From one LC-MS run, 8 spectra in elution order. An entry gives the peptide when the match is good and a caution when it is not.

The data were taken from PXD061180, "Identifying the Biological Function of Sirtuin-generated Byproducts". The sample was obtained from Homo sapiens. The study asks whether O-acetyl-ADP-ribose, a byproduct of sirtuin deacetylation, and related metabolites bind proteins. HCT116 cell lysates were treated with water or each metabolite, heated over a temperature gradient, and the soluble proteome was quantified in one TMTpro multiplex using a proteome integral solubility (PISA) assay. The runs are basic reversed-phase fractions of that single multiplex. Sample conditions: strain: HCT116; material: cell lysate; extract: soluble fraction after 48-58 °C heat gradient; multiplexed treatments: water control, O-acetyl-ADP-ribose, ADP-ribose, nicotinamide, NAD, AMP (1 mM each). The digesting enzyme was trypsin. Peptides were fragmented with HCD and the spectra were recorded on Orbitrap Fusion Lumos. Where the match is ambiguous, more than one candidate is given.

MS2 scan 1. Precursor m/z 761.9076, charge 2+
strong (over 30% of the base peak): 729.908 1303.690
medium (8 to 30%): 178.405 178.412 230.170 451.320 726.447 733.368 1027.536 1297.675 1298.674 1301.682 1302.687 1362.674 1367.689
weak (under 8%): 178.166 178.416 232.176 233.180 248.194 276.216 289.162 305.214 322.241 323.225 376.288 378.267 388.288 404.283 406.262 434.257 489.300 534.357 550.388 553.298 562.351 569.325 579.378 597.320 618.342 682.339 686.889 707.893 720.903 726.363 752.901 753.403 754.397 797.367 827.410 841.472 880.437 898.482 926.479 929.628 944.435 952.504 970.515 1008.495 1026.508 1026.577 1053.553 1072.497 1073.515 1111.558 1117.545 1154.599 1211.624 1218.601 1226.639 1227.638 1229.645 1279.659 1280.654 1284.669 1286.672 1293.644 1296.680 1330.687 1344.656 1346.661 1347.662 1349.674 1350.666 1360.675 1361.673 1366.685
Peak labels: {"intact tag": 305.214, "a1+": 378.267, "b1+": 406.262, "y1+": 451.320, "b2-CH4SO+": 489.300, "b2+": 553.298, "y2-NH3+": 562.351, "y2+": 579.378, "b3-CH4SO+": 618.342, "b3+": 682.339, "y3+": 726.447, "parent-CH4SO++": 729.908, "b4-CH4SO+": 733.368, "parent-H2O++": 752.901, "parent-H2O++ isotope": 753.403, "b4+": 797.367, "y4+": 841.472, "b5-CH4SO+": 880.437, "b5+": 944.435, "y5-H2O+": 952.504, "y5+": 970.515, "b6-CH4SO+": 1008.495, "y6-CH4SO+": 1053.553, "b6+": 1072.497, "y6+": 1117.545}
Proposed peptides:
- [+304.2071]-TM[+15.9949]EDFQK[+304.2071]	90%
Mass error: +0.8 ppm

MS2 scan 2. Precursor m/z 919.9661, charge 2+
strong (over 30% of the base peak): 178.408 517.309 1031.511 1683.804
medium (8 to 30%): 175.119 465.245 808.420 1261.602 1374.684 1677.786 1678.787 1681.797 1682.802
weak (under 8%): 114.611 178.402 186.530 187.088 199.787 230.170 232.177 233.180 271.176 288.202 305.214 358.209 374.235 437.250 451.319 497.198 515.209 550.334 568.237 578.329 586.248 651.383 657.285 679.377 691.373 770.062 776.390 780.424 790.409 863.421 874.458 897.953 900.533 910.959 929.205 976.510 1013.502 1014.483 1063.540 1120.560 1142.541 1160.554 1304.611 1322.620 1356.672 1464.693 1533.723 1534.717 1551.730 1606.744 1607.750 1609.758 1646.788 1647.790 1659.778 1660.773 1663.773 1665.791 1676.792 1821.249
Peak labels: {"y1+": 175.119, "y2-NH3+": 271.176, "y2+": 288.202, "intact tag": 305.214, "y3-NH3+": 358.209, "a1+": 437.250, "b1+": 465.245, "int(PASGSD)": 515.209, "y5+": 517.309, "a2+": 550.334, "b2+": 578.329, "a3+": 651.383, "b3+": 679.377, "y8+": 776.390, "a4+": 780.424, "b4-H2O+": 790.409, "b4+": 808.420, "y9+": 863.421, "parent-H2O++": 910.959, "b6+": 976.510, "y11-H2O+": 1013.502, "y11-NH3+": 1014.483, "y11+": 1031.511, "b7+": 1063.540, "b8+": 1120.560, "y12-H2O+": 1142.541, "y12+": 1160.554, "y13+": 1261.602, "b10-H2O+": 1304.611, "b10+": 1322.620, "y14-H2O+": 1356.672, "y14+": 1374.684, "b12+": 1464.693, "b13-H2O+": 1533.723, "b13+": 1551.730, "b14-H2O+": 1646.788, "b14-H2O+ isotope": 1647.790}
Proposed peptides:
- [+304.2071]-C[+57.0215]LTEPASGSDAASIR	99%
Mass error: +0.6 ppm

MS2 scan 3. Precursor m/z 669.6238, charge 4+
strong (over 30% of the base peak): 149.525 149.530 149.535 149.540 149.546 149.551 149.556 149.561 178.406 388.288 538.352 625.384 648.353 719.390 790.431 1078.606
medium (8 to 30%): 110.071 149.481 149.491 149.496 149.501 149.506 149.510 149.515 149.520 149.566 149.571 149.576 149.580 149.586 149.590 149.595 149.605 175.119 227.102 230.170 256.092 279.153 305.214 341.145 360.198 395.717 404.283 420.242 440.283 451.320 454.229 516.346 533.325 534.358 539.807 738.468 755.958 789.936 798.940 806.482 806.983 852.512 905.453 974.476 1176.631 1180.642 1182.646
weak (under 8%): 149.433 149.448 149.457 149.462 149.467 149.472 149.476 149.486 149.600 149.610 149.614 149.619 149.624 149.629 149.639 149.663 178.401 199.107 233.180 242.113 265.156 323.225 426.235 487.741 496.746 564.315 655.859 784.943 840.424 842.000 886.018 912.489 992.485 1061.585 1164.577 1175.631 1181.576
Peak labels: {"intact tag": 305.214, "int(PEN)": 341.145, "b1+": 404.283, "y1+": 451.320, "int(PENL)": 454.229, "b2+": 533.325, "y2+": 538.352, "y7++": 539.807, "y3+": 625.384, "b3+": 648.353, "b4+": 719.390, "y4+": 738.468, "y8++": 755.958, "b10-H2O++": 789.936, "b5+": 790.431, "b10++": 798.940, "y9++": 806.482, "y9++ isotope": 806.983, "y10++": 842.000, "y5+": 852.512, "b6+": 905.453, "b7-H2O+": 974.476, "b7+": 992.485, "y7-NH3+": 1061.585, "y7+": 1078.606, "b9+": 1164.577}
Proposed peptides:
- [+304.2071]-VEDAADSATK[+304.2071]PENLSSK[+304.2071] selected as M+1	99%

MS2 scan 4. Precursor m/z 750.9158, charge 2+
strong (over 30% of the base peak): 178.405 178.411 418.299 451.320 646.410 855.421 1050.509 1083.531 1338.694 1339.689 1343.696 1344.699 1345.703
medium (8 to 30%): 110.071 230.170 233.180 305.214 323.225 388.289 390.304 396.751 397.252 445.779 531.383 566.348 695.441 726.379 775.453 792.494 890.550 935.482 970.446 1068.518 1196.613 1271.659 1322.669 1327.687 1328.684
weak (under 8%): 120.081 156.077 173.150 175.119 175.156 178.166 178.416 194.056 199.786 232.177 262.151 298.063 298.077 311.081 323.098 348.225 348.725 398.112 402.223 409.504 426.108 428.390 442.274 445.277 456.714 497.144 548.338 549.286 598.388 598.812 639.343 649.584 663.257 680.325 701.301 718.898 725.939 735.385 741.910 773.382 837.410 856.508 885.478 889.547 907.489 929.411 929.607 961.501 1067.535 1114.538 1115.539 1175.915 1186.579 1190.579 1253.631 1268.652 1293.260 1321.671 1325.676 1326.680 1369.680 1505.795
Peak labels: {"intact tag": 305.214, "a1+": 390.304, "b1+": 418.299, "y1+": 451.320, "b2+": 531.383, "y2-H2O+": 548.338, "y2+": 566.348, "b3+": 646.410, "y3+": 726.379, "parent-H2O++": 741.910, "b4+": 775.453, "y4-H2O+": 837.410, "y4+": 855.421, "a5+": 907.489, "b5+": 935.482, "y5+": 970.446, "b6+": 1050.509, "y6+": 1083.531}
Proposed peptides:
- [+304.2071]-ILDEC[+57.0215]DK[+304.2071]	99%
Mass error: +1.3 ppm

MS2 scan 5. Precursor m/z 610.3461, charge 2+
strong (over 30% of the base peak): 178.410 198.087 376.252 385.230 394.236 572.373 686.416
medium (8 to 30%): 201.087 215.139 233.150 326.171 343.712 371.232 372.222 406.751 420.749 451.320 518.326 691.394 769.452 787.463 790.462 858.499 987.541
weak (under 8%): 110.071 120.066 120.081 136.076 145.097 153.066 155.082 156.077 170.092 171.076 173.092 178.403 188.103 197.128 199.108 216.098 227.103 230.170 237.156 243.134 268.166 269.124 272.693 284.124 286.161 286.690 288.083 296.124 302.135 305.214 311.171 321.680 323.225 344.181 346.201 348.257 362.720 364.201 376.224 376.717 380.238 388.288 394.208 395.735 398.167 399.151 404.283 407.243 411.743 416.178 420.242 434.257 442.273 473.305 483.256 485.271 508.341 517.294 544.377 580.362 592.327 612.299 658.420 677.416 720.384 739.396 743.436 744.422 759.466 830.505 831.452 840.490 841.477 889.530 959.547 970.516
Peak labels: {"y1+": 120.066, "y2-H2O+": 215.139, "y2+": 233.150, "int(TAE-H2O)": 284.124, "int(TAE)": 302.135, "intact tag": 305.214, "int(PVN)": 311.171, "y3-H2O+": 344.181, "a1+": 348.257, "b1+": 376.252, "int(NTAE)": 416.178, "b2+": 473.305, "int(PVNTA)": 483.256, "a3+": 544.377, "b3+": 572.373, "int(PVNTAE)": 612.299, "a4+": 658.420, "b4+": 686.416, "a5+": 759.466, "b5-H2O+": 769.452, "b5+": 787.463, "a6+": 830.505, "b6-H2O+": 840.490, "b6-NH3+": 841.477, "b6+": 858.499, "a7+": 959.547, "b7-NH3+": 970.516, "b7+": 987.541}
Proposed peptides:
- [+304.2071]-APVNTAELT	99%
Mass error: -0.3 ppm

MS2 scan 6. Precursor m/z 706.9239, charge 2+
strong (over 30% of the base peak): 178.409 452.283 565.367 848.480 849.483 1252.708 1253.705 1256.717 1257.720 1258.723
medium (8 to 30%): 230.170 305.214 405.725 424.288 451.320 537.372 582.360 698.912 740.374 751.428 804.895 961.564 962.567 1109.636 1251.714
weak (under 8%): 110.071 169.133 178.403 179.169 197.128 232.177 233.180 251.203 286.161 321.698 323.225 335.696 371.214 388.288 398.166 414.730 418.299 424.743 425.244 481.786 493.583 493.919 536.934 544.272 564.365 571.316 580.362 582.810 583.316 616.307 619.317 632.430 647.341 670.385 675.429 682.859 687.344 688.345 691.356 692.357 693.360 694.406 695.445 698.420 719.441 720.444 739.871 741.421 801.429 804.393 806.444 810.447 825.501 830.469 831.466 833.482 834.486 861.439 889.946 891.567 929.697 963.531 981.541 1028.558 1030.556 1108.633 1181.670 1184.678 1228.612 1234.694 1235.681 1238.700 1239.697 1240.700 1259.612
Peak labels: {"intact tag": 305.214, "int(PGNE)": 398.166, "a1+": 424.288, "y5++": 424.743, "y5++ isotope": 425.244, "y1+": 451.320, "b1+": 452.283, "a2+": 537.372, "b2+": 565.367, "y2+": 580.362, "y3+": 694.406, "b4+": 719.441, "y4+": 751.428, "y5-H2O+": 830.469, "b5+": 833.482, "y5+": 848.480, "y6+": 961.564}
Proposed peptides:
- [+304.2071]-FLPGNEK[+304.2071]	99%
Mass error: +0.8 ppm

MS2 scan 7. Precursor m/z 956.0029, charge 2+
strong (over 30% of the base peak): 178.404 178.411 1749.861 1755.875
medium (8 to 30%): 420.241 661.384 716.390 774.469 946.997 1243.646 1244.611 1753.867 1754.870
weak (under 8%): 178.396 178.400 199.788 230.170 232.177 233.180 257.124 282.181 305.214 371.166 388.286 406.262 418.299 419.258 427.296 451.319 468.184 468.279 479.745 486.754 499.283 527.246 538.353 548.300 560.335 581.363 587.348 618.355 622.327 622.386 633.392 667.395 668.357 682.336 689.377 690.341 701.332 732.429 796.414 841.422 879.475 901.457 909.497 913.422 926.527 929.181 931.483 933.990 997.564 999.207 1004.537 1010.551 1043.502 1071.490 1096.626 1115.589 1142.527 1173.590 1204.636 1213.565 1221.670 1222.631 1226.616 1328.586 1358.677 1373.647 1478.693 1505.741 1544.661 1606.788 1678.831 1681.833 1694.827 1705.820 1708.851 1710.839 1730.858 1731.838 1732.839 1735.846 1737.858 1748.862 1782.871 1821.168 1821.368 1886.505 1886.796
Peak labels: {"intact tag": 305.214, "b1+": 406.262, "y1+": 451.319, "y2+": 538.353, "y8++": 622.327, "y3+": 667.395, "b3+": 668.357, "b4+": 796.414, "y5+": 901.457, "b5+": 909.497, "parent-H2O++": 946.997, "b6+": 1010.551, "y7+": 1115.589, "y8+": 1243.646, "b8+": 1244.611, "y9+": 1358.677, "b9+": 1373.647, "y10+": 1505.741}
Proposed peptides:
- [+304.2071]-TFDQLTPDESK[+304.2071], carrying a sodium ion in place of a proton (+21.982 Da) at an undetermined site	40%
- other	60%

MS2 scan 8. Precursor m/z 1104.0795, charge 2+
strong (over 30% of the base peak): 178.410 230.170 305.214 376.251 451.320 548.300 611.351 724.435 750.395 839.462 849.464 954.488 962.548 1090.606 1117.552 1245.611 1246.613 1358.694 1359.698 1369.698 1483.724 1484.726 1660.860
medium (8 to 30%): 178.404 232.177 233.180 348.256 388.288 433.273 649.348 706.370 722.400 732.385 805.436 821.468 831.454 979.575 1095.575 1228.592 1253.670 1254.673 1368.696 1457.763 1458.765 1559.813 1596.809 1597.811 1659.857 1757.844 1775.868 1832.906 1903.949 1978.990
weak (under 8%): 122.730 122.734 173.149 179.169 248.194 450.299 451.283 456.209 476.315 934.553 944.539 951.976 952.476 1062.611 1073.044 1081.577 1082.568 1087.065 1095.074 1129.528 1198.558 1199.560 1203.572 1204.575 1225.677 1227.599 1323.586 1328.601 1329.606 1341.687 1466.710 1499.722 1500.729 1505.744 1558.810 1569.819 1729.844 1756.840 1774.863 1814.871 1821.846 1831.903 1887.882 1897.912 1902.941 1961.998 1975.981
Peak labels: {"intact tag": 305.214, "a1+": 348.256, "b1+": 376.251, "b2+": 433.273, "y1+": 451.320, "b3+": 548.300, "y2+": 611.351, "b4+": 649.348, "a5+": 722.400, "y3+": 724.435, "b5-H2O+": 732.385, "b5+": 750.395, "a6+": 821.468, "b6-H2O+": 831.454, "y4+": 839.462, "b6+": 849.464, "a7+": 934.553, "b7-H2O+": 944.539, "y5+": 954.488, "b7+": 962.548, "a8+": 1062.611, "b8+": 1090.606, "parent-H2O++": 1095.074, "parent-NH3++": 1095.575, "y6+": 1117.552, "a9+": 1225.677, "y7-H2O+": 1227.599, "y7-NH3+": 1228.592, "y7+": 1245.611, "y7+ isotope": 1246.613, "b9+": 1253.670, "b9+ isotope": 1254.673, "y8+": 1358.694, "y8+ isotope": 1359.698, "b10+": 1368.696, "b10+ isotope": 1369.698, "y9+": 1457.763, "y9+ isotope": 1458.765, "b11-NH3+": 1466.710, "b11+": 1483.724, "b11+ isotope": 1484.726, "y10+": 1558.810, "b12+": 1596.809, "y11+": 1659.857, "b13+": 1756.840, "y12-NH3+": 1757.844, "y13-NH3+": 1814.871, "y13+": 1831.903}
Proposed peptides:
- [+304.2071]-AGDTTVLQYDDIC[+57.0215]K[+304.2071]	99%
Mass error: +0.3 ppm